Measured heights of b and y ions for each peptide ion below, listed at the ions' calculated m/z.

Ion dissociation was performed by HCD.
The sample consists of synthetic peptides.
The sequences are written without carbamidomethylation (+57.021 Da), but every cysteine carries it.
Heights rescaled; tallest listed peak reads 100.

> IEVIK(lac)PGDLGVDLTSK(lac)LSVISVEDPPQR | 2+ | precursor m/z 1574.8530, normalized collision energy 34
243.134[18] = b2
342.202[22] = b3
497.283[100] = y4
1226.638[9] = y11

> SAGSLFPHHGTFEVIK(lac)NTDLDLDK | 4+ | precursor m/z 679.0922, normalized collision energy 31
147.113[47] = y1
159.076[100] = b2
216.098[18] = b3
262.140[21] = y2
302.171[12] = y5²⁺
312.156[40] = b9³⁺
375.224[30] = y3
410.208[4] = y7²⁺
416.214[20] = b5
490.251[8] = y4
567.288[2] = y9²⁺
603.335[18] = y5
620.299[5] = b12²⁺
673.364[13] = y11²⁺
684.820[26] = b13²⁺
704.345[3] = b19³⁺
718.362[14] = y6
734.354[27] = b14²⁺
790.896[4] = b15²⁺
819.409[26] = y7
833.424[5] = y21³⁺
852.431[3] = y22³⁺
856.419[15] = b23³⁺
890.454[7] = y15²⁺
933.452[44] = y8
934.453[58] = b9
947.976[3] = b17²⁺
991.474[3] = b10
1112.555[3] = b20²⁺
1133.568[1] = y9

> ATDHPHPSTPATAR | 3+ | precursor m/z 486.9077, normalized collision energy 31
173.092[12] = b2
175.119[55] = y1
258.150[17] = y5²⁺
308.674[10] = y6²⁺
330.148[16] = b6²⁺
400.717[5] = y8²⁺
418.241[25] = y4
422.191[6] = b8²⁺
425.178[5] = b4
469.246[17] = y9²⁺
515.294[100] = y5
517.773[6] = y10²⁺
556.760[2] = b11²⁺
607.283[56] = b12²⁺
616.341[19] = y6
643.815[7] = y12²⁺
659.290[36] = b6
694.339[33] = y13²⁺
703.373[17] = y7
800.426[15] = y8
937.485[6] = y9
944.422[2] = b9
1034.538[7] = y10
1112.512[2] = b11

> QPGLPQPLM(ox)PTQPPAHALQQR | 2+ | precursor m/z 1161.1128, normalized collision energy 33
175.119[26] = y1
226.119[4] = b2
283.140[100] = b3
396.224[39] = b4
493.277[2] = b5
621.336[13] = b6
1926.001[5] = y17